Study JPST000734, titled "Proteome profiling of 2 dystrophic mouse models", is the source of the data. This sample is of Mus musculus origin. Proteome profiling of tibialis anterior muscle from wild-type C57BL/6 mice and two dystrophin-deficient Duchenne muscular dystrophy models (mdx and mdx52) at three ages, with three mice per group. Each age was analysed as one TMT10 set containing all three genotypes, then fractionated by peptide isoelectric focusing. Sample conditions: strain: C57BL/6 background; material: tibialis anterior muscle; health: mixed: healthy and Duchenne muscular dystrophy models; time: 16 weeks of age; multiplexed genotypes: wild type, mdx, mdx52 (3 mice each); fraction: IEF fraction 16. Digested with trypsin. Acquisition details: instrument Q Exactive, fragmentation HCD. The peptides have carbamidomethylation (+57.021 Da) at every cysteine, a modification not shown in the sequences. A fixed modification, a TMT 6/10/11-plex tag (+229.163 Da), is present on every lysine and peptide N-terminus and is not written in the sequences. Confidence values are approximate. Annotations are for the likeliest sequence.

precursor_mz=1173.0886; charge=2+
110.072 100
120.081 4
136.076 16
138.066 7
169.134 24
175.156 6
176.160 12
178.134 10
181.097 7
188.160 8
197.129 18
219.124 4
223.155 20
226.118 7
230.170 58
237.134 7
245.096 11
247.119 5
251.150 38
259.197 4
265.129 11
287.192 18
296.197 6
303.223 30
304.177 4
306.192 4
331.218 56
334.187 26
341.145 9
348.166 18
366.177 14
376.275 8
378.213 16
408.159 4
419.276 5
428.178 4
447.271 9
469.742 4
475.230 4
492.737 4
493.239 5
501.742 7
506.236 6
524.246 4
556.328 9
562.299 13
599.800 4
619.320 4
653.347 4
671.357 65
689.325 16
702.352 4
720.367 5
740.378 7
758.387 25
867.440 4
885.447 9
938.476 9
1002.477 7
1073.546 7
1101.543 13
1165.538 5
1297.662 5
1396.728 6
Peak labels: 689.325 y6, 885.447 y8 +PV, 331.218 b1 +T, 556.328 b3 +PQ, 671.357 b4 +D, 758.387 b5 +S, 1002.477 b7 +PM(ox), 1165.538 b8 +Y, 867.440 y8-H2O, 653.347 b4-H2O, 740.378 b5-H2O, 938.476 b7-CH4SO, 1101.543 b8-CH4SO, 1297.662 b10-CH4SO, 1396.728 b11-CH4SO, 303.223 a1, 169.134 internal PV-CO, 197.129 internal PV, 223.155 internal HL-CO, 226.118 internal PQ, 237.134 internal VH, 245.096 internal PM(ox), 251.150 internal HL, 296.197 internal PVV, 334.187 internal PVH, 341.145 internal PQD, 366.177 internal HLD, 408.159 internal PM(ox)Y, 428.178 internal PQDS, 447.271 internal PVHL, 562.299 internal PVHLD, 619.320 internal PVHLDG, 110.072 imm. H, 120.081 imm. F, 136.076 imm. Y, 230.170 intact tag
Best candidate: TPQDSPM(ox)YPVVPVHLDGTF
Assignment confidence: probable
Modified residues: oxidation on M7
Bond coverage: 8 of 18
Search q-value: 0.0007
Measured neutral mass: 2344.163 Da
Order taken from the database: P2-Q3, P6-M7, P9-V11, P12-V13, H14-F19